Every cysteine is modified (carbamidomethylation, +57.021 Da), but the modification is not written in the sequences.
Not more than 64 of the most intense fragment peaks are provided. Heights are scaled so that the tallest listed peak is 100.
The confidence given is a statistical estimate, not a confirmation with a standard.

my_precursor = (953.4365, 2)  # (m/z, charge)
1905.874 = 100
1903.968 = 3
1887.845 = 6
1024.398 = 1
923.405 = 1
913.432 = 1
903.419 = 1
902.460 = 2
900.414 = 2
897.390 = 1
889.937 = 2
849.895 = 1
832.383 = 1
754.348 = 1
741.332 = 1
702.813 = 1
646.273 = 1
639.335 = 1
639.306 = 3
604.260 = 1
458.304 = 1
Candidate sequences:
1. IASETHSEGSEYEELPK (60%)
Precursor neutral mass: 1904.858 Da
Fragment assignments: 639.306 is b6, 646.273 is b12 2+, 702.813 is y12 2+, 1905.874 is prec

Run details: Material from Mus musculus was analysed. Sample details: material: bone marrow myeloma cells; treatment: immunoprecipitation with anti-YBX1 antibody; extract: YBX1 immunoprecipitate, in-gel trypsin digest. The sample was digested using trypsin. Acquisition: CID on Q Exactive HF.